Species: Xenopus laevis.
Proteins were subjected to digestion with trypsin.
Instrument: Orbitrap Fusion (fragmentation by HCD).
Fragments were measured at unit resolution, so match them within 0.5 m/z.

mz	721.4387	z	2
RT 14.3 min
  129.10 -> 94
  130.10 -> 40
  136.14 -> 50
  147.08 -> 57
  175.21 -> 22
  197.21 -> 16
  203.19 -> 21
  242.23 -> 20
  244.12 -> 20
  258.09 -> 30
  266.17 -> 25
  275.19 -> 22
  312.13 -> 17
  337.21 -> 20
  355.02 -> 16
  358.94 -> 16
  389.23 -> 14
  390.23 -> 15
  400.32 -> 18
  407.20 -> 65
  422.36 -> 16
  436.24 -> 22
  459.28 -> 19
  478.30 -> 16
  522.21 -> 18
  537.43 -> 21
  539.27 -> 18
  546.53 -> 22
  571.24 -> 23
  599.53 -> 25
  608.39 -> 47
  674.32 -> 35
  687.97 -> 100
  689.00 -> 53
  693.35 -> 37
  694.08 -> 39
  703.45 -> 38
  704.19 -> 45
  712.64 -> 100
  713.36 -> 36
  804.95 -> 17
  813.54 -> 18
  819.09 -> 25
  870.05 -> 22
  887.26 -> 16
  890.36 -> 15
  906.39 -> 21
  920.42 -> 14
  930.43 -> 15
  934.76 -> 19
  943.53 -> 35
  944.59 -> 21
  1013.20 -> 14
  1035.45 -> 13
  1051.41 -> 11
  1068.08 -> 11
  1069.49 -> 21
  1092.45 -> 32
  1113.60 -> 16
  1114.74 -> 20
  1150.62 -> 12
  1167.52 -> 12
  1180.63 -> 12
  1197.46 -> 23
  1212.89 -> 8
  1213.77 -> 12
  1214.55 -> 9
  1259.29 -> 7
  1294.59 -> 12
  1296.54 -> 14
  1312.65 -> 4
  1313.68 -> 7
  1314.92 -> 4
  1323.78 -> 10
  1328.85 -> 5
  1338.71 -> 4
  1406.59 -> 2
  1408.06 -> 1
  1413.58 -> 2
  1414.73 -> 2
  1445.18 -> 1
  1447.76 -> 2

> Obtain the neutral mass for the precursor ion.
The expression (m/z − 1.00728) × 2 evaluates to 1440.863 Da.

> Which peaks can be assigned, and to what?
712.64  precursor-H2O++
129.10  y1-H2O
147.08  y1
713.36  precursor-NH3++
943.53  y9
674.32  y6
275.19  y2
944.59  y9 isotope
539.27  b6-NH3
400.32  b4
312.13  b3-NH3
1113.60  y11
390.23  y3
1035.45  b11-NH3
1167.52  b12
1150.62  b12-NH3
1212.89  y12
1313.68  y13

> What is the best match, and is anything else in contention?
- QTVAVGVIKGVDKK, 99%

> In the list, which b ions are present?
b4 and b12.

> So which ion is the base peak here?
It is precursor-H2O++ at m/z 712.64: the whole peptide after loss of water.

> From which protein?
Elongation factor 1-alpha, oocyte form (eef1ao, P17507), residues 431 to 444 (other genes whose proteins hold it: 2).

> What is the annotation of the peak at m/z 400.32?
m/z 400.32 corresponds to b4, i.e. the first 4 residues (QTVA), charge 1+.